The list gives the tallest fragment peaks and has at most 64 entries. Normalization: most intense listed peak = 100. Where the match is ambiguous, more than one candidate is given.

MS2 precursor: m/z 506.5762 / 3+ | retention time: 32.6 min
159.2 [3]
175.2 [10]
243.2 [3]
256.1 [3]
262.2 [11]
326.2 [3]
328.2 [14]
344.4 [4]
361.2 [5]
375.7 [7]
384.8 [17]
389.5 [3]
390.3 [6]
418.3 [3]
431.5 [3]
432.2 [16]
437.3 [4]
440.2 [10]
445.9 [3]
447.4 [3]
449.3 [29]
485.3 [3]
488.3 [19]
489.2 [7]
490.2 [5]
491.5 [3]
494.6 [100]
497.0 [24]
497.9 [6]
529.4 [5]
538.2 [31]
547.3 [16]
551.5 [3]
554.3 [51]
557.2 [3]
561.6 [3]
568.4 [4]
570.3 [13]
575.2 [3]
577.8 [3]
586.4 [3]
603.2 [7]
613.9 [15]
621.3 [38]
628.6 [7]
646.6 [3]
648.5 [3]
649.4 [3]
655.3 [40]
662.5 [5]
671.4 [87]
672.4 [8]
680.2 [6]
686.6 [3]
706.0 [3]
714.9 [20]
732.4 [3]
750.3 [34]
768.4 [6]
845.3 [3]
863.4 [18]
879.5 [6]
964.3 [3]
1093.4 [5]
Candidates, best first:
  ASDSFLELTEYSR	almost certain
Mods: none
Formula: C66H100N16O25
Calculated mass: 1516.7046 Da
Explained intensity: 65%
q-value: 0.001
Peptide ends: one end was not made by the enzyme
Stretches of unproven order: A1-S2, D3-S4, F5-L6
Fragment matches: 159.2 b2, 175.2 y1, 256.1 b3-18, 262.2 y2, 328.2 y5^2, 361.2 b4, 384.8 y6^2, 432.2 b8^2, 440.2 y7-18^2, 449.3 y7^2, 497.0 y8-18^2, 538.2 b10-18^2, 547.3 b10^2, 554.3 y4, 570.3 y9-18^2, 613.9 y10-18^2, 621.3 b6, 655.3 y5, 671.4 y11-18^2, 714.9 y12-18^2, 732.4 b7-18, 750.3 b7, 768.4 y6, 863.4 b8

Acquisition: The specimen is from Arabidopsis thaliana. Recombinant protein incubated with ATP, separated by SDS-PAGE, in-gel tryptic digestion, LC-MS/MS on an LTQ Orbitrap. Proteins were proteolysed with trypsin. Instrument and fragmentation method: LTQ Orbitrap, CID. Fragment tolerance: 0.5 m/z.